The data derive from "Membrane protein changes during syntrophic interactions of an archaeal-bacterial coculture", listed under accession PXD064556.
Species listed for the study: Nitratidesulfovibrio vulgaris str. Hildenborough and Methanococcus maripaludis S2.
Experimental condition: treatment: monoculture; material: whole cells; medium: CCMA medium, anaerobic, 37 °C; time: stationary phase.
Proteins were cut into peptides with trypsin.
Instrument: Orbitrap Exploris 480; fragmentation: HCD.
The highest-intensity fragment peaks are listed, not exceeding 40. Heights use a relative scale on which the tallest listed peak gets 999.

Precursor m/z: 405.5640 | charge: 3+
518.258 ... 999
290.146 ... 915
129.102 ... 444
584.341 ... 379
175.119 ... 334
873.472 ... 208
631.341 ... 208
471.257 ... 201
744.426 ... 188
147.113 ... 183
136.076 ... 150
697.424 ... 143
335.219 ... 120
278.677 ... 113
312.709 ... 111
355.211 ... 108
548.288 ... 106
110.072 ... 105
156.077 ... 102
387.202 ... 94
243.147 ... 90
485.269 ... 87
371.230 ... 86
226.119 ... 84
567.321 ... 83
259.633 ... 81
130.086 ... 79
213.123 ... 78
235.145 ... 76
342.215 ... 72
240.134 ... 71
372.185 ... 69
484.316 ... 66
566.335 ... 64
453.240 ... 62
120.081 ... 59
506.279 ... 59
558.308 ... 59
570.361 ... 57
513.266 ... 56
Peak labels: y1 = 175.12 | int(NK) = 243.15 | y4(2+) = 259.63 | y2 = 290.15 | b3 = 342.22 | int(KEL) = 371.23 | int(NKE) = 372.19 | b4 = 471.26 | int(KELI) = 484.32 | y4 = 518.26 | y9(2+) = 558.31 | b5-18 = 566.34 | b5 = 584.34 | y5 = 631.34 | b6 = 697.42 | y6 = 744.43 | y7 = 873.47
Matches:
1. VNKELIIDDR (99%)
Modified residues: none
Monoisotopic mass: 1213.6667 Da
Protein: SAM (And some other nucleotide) binding motif (MMP1375, Q6LXH6)
Residues: 2-11
Neutral mass: 1213.670 Da
Order taken from the database: N2-K3, I7-D8